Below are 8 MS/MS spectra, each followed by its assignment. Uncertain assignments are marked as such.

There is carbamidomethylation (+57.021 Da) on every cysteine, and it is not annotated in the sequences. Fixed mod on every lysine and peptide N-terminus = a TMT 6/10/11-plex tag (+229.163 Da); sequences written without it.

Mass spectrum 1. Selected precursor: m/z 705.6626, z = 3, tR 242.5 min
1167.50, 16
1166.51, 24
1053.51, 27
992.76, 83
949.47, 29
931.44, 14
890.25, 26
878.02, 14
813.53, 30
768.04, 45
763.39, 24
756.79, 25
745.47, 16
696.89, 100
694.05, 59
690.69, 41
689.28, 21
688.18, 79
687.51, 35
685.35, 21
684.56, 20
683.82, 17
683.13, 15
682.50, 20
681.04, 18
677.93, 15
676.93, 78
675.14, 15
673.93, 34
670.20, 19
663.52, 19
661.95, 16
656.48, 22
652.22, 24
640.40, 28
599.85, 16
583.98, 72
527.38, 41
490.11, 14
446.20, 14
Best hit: GETDEEYLWCIEQTL [high]
Theoretical neutral mass: 2113.9717 Da | Protein's organism: Rattus norvegicus | Measured neutral mass: 2113.966 Da
Fragment matches:
1167.50, 16 [b8 isotope]
1166.51, 24 [b8]
1053.51, 27 [b7]
992.76, 83 [b14²⁺]
949.47, 29 [y7]
931.44, 14 [y7-H2O]
890.25, 26 [unknown]
878.02, 14 [b12²⁺]
813.53, 30 [b11²⁺]
768.04, 45 [unknown]
763.39, 24 [y6]
756.79, 25 [b10²⁺]
745.47, 16 [y6-H2O]
696.89, 100 [unknown]
694.05, 59 [unknown]
690.69, 41 [unknown]
689.28, 21 [unknown]
688.18, 79 [unknown]
687.51, 35 [unknown]
685.35, 21 [unknown]
684.56, 20 [unknown]
683.82, 17 [unknown]
683.13, 15 [unknown]
682.50, 20 [unknown]
681.04, 18 [unknown]
677.93, 15 [unknown]
676.93, 78 [b9²⁺]
675.14, 15 [unknown]
673.93, 34 [unknown]
670.20, 19 [unknown]
663.52, 19 [unknown]
661.95, 16 [unknown]
656.48, 22 [unknown]
652.22, 24 [unknown]
640.40, 28 [unknown]
599.85, 16 [unknown]
583.98, 72 [b8²⁺]
527.38, 41 [b7²⁺]
490.11, 14 [unknown]
446.20, 14 [unknown]

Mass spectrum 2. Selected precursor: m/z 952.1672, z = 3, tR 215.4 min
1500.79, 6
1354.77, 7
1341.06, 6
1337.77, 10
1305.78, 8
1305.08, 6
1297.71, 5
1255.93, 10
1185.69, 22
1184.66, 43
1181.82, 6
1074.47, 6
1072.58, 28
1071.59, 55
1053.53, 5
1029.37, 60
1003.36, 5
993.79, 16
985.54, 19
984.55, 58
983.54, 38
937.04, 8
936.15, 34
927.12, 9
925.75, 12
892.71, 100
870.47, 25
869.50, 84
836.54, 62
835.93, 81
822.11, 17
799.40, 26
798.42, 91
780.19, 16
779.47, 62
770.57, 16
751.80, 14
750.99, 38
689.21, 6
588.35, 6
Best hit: ICPAVVNPEQYGIISDAPINEVAR [high]
Theoretical neutral mass: 2853.4898 Da | Protein's organism: Rattus norvegicus | Measured neutral mass: 2853.480 Da
Fragment matches:
1500.79, 6 [b11]
1354.77, 7 [y13]
1341.06, 6 [b23²⁺]
1337.77, 10 [b10]
1305.78, 8 [unknown]
1305.08, 6 [b22²⁺]
1297.71, 5 [y12]
1255.93, 10 [b21²⁺]
1185.69, 22 [y11 isotope]
1184.66, 43 [y11]
1181.82, 6 [unknown]
1074.47, 6 [unknown]
1072.58, 28 [y10 isotope]
1071.59, 55 [y10]
1053.53, 5 [y10-H2O]
1029.37, 60 [b17²⁺]
1003.36, 5 [unknown]
993.79, 16 [b16²⁺ or y18²⁺]
985.54, 19 [y9 isotope]
984.55, 58 [y9]
983.54, 38 [b7]
937.04, 8 [unknown]
936.15, 34 [b15²⁺]
927.12, 9 [b15-H2O²⁺]
925.75, 12 [unknown]
892.71, 100 [b14²⁺]
870.47, 25 [unknown]
869.50, 84 [y8 or b6]
836.54, 62 [unknown]
835.93, 81 [b13²⁺]
822.11, 17 [unknown]
799.40, 26 [y7 isotope]
798.42, 91 [y7]
780.19, 16 [unknown]
779.47, 62 [b12²⁺]
770.57, 16 [b5 or b12-H2O²⁺]
751.80, 14 [unknown]
750.99, 38 [unknown]
689.21, 6 [unknown]
588.35, 6 [y5]

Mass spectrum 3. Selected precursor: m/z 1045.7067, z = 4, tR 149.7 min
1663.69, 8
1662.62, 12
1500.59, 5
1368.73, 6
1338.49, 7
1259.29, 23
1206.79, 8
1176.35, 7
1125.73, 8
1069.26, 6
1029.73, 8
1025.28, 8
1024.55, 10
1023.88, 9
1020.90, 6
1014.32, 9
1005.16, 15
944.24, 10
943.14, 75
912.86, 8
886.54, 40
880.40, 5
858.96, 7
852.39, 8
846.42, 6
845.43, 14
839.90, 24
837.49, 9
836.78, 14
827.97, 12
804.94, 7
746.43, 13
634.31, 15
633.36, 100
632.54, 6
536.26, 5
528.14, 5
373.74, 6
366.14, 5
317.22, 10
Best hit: SGGGGHGSSRGFGGGGYGGFYNSDGYGGNYNSQGVDWWGN picked at isotope +2 [very low]
Measured neutral mass: 4178.798 Da (M+2 peak)
Fragment matches:
1663.69, 8 [unknown]
1662.62, 12 [unknown]
1500.59, 5 [unknown]
1368.73, 6 [unknown]
1338.49, 7 [unknown]
1259.29, 23 [unknown]
1206.79, 8 [unknown]
1176.35, 7 [unknown]
1125.73, 8 [unknown]
1069.26, 6 [unknown]
1029.73, 8 [unknown]
1025.28, 8 [unknown]
1024.55, 10 [unknown]
1023.88, 9 [unknown]
1020.90, 6 [unknown]
1014.32, 9 [unknown]
1005.16, 15 [unknown]
944.24, 10 [unknown]
943.14, 75 [unknown]
912.86, 8 [unknown]
886.54, 40 [unknown]
880.40, 5 [unknown]
858.96, 7 [unknown]
852.39, 8 [unknown]
846.42, 6 [unknown]
845.43, 14 [unknown]
839.90, 24 [unknown]
837.49, 9 [unknown]
836.78, 14 [unknown]
827.97, 12 [unknown]
804.94, 7 [unknown]
746.43, 13 [unknown]
634.31, 15 [unknown]
633.36, 100 [unknown]
632.54, 6 [unknown]
536.26, 5 [unknown]
528.14, 5 [unknown]
373.74, 6 [unknown]
366.14, 5 [unknown]
317.22, 10 [b1]

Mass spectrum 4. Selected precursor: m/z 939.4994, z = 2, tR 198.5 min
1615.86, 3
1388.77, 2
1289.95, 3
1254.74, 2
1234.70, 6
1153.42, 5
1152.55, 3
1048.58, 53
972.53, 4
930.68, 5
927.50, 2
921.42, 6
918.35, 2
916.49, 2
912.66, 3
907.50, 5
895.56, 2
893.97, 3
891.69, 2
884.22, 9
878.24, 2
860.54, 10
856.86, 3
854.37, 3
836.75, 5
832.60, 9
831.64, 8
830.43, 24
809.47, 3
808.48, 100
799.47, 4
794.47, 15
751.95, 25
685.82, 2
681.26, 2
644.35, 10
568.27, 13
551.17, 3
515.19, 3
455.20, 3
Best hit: DGIEPGHIPGSVNIPF [very high]
Theoretical neutral mass: 1876.9886 Da | Protein's organism: Rattus norvegicus | Measured neutral mass: 1876.984 Da
Fragment matches:
1615.86, 3 [b14]
1388.77, 2 [b12]
1289.95, 3 [unknown]
1254.74, 2 [unknown]
1234.70, 6 [y12]
1153.42, 5 [unknown]
1152.55, 3 [unknown]
1048.58, 53 [b8]
972.53, 4 [unknown]
930.68, 5 [p-H2O²⁺]
927.50, 2 [unknown]
921.42, 6 [unknown]
918.35, 2 [unknown]
916.49, 2 [unknown]
912.66, 3 [unknown]
907.50, 5 [a7]
895.56, 2 [unknown]
893.97, 3 [unknown]
891.69, 2 [unknown]
884.22, 9 [unknown]
878.24, 2 [unknown]
860.54, 10 [unknown]
856.86, 3 [unknown]
854.37, 3 [unknown]
836.75, 5 [unknown]
832.60, 9 [unknown]
831.64, 8 [unknown]
830.43, 24 [y8]
809.47, 3 [unknown]
808.48, 100 [b14²⁺]
799.47, 4 [unknown]
794.47, 15 [unknown]
751.95, 25 [b13²⁺]
685.82, 2 [unknown]
681.26, 2 [unknown]
644.35, 10 [b4]
568.27, 13 [unknown]
551.17, 3 [unknown]
515.19, 3 [b3]
455.20, 3 [unknown]

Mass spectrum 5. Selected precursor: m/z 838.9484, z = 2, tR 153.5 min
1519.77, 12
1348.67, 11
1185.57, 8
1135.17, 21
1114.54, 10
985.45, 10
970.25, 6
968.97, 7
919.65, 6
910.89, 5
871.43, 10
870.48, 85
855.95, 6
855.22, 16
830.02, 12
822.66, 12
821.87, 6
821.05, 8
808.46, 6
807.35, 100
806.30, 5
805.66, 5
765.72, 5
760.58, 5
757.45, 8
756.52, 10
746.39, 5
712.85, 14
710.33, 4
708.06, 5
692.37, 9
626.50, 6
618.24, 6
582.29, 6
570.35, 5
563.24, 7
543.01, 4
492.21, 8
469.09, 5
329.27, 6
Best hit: VYAEDPYKSF [very high]
Theoretical neutral mass: 1675.8863 Da | Protein's organism: Rattus norvegicus | Measured neutral mass: 1675.882 Da
Fragment matches:
1519.77, 12 [unknown]
1348.67, 11 [y9]
1185.57, 8 [y8]
1135.17, 21 [unknown]
1114.54, 10 [y7]
985.45, 10 [y6]
970.25, 6 [unknown]
968.97, 7 [unknown]
919.65, 6 [unknown]
910.89, 5 [unknown]
871.43, 10 [y5 isotope]
870.48, 85 [y5]
855.95, 6 [unknown]
855.22, 16 [unknown]
830.02, 12 [p-H2O²⁺]
822.66, 12 [unknown]
821.87, 6 [unknown]
821.05, 8 [unknown]
808.46, 6 [b5 isotope]
807.35, 100 [b5]
806.30, 5 [unknown]
805.66, 5 [unknown]
765.72, 5 [unknown]
760.58, 5 [unknown]
757.45, 8 [unknown]
756.52, 10 [b9²⁺ or y4-NH3]
746.39, 5 [unknown]
712.85, 14 [b8²⁺]
710.33, 4 [unknown]
708.06, 5 [unknown]
692.37, 9 [b4]
626.50, 6 [unknown]
618.24, 6 [unknown]
582.29, 6 [unknown]
570.35, 5 [unknown]
563.24, 7 [b3]
543.01, 4 [unknown]
492.21, 8 [b2]
469.09, 5 [unknown]
329.27, 6 [b1]

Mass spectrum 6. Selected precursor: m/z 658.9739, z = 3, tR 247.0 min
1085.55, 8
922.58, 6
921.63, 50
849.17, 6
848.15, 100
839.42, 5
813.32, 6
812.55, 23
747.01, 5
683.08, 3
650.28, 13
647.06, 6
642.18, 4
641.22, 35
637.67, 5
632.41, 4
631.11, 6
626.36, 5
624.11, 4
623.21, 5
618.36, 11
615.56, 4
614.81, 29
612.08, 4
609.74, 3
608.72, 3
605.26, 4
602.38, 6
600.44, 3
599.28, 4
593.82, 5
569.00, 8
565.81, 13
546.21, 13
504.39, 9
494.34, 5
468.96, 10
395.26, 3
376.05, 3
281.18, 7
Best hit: NPANYFAEVEQMAFD [low]
Measured neutral mass: 1973.900 Da
Fragment matches:
1085.55, 8 [unknown]
922.58, 6 [unknown]
921.63, 50 [b14²⁺]
849.17, 6 [unknown]
848.15, 100 [b13²⁺]
839.42, 5 [y7]
813.32, 6 [unknown]
812.55, 23 [b12²⁺]
747.01, 5 [b11²⁺]
683.08, 3 [b10²⁺]
650.28, 13 [unknown]
647.06, 6 [unknown]
642.18, 4 [unknown]
641.22, 35 [unknown]
637.67, 5 [unknown]
632.41, 4 [unknown]
631.11, 6 [unknown]
626.36, 5 [b4]
624.11, 4 [unknown]
623.21, 5 [unknown]
618.36, 11 [b9²⁺]
615.56, 4 [unknown]
614.81, 29 [unknown]
612.08, 4 [unknown]
609.74, 3 [unknown]
608.72, 3 [unknown]
605.26, 4 [unknown]
602.38, 6 [unknown]
600.44, 3 [unknown]
599.28, 4 [unknown]
593.82, 5 [unknown]
569.00, 8 [b8²⁺]
565.81, 13 [unknown]
546.21, 13 [unknown]
504.39, 9 [b7²⁺]
494.34, 5 [b3-H2O]
468.96, 10 [b6²⁺]
395.26, 3 [unknown]
376.05, 3 [unknown]
281.18, 7 [y2]

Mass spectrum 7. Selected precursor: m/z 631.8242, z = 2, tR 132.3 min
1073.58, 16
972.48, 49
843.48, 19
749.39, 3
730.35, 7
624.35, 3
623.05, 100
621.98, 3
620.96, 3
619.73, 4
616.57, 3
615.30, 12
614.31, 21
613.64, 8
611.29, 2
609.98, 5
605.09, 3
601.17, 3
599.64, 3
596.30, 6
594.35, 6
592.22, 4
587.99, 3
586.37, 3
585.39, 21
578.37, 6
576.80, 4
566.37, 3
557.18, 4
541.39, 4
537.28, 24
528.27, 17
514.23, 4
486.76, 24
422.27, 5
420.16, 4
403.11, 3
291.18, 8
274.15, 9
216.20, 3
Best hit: GNLTDLETNG [very high]
Theoretical neutral mass: 1261.6353 Da | Protein's organism: Rattus norvegicus | Measured neutral mass: 1261.634 Da
Fragment matches:
1073.58, 16 [b8]
972.48, 49 [b7]
843.48, 19 [b6]
749.39, 3 [y7]
730.35, 7 [b5]
624.35, 3 [unknown]
623.05, 100 [p-H2O²⁺]
621.98, 3 [unknown]
620.96, 3 [unknown]
619.73, 4 [unknown]
616.57, 3 [unknown]
615.30, 12 [b4]
614.31, 21 [unknown]
613.64, 8 [unknown]
611.29, 2 [unknown]
609.98, 5 [unknown]
605.09, 3 [unknown]
601.17, 3 [unknown]
599.64, 3 [unknown]
596.30, 6 [unknown]
594.35, 6 [unknown]
592.22, 4 [unknown]
587.99, 3 [unknown]
586.37, 3 [unknown]
585.39, 21 [unknown]
578.37, 6 [unknown]
576.80, 4 [unknown]
566.37, 3 [unknown]
557.18, 4 [unknown]
541.39, 4 [unknown]
537.28, 24 [unknown]
528.27, 17 [unknown]
514.23, 4 [b3]
486.76, 24 [unknown]
422.27, 5 [unknown]
420.16, 4 [y4]
403.11, 3 [y4-NH3]
291.18, 8 [y3]
274.15, 9 [y3-NH3]
216.20, 3 [unknown]

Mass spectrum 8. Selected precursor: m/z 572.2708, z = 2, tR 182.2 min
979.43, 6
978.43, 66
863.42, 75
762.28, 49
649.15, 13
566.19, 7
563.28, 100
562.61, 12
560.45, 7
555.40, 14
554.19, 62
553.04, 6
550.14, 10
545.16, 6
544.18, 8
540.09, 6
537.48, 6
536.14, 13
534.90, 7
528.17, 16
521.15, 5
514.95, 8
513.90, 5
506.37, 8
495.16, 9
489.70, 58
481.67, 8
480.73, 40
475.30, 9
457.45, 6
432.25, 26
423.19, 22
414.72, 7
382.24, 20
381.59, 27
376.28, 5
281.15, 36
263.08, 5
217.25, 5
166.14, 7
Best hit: CMQLTDF [very high]
Theoretical neutral mass: 1142.5303 Da | Measured neutral mass: 1142.527 Da
Fragment matches:
979.43, 6 [b6 isotope]
978.43, 66 [b6]
863.42, 75 [b5]
762.28, 49 [b4]
649.15, 13 [b3]
566.19, 7 [unknown]
563.28, 100 [p-H2O²⁺]
562.61, 12 [unknown]
560.45, 7 [unknown]
555.40, 14 [unknown]
554.19, 62 [unknown]
553.04, 6 [unknown]
550.14, 10 [unknown]
545.16, 6 [unknown]
544.18, 8 [unknown]
540.09, 6 [unknown]
537.48, 6 [unknown]
536.14, 13 [unknown]
534.90, 7 [unknown]
528.17, 16 [unknown]
521.15, 5 [b2]
514.95, 8 [unknown]
513.90, 5 [unknown]
506.37, 8 [unknown]
495.16, 9 [y4]
489.70, 58 [unknown]
481.67, 8 [unknown]
480.73, 40 [unknown]
475.30, 9 [unknown]
457.45, 6 [unknown]
432.25, 26 [unknown]
423.19, 22 [unknown]
414.72, 7 [unknown]
382.24, 20 [y3]
381.59, 27 [unknown]
376.28, 5 [unknown]
281.15, 36 [y2]
263.08, 5 [y2-H2O]
217.25, 5 [unknown]
166.14, 7 [y1]

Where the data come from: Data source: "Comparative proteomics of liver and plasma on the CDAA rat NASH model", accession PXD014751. Sample organism: Rattus norvegicus. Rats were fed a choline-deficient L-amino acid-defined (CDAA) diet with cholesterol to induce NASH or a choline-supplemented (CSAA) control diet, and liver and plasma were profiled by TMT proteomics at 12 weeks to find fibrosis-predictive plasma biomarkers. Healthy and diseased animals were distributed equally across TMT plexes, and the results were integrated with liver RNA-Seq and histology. Recorded for this sample: strain: Han Wistar (RjHan:WI); time: 12 weeks on diet; diet: CDAA and CSAA animals mixed in one TMT plex. The proteins had been digested by trypsin. The mass spectrometer used was Orbitrap Fusion Lumos, with CID as the fragmentation method. Fragment tolerance: 0.5 m/z.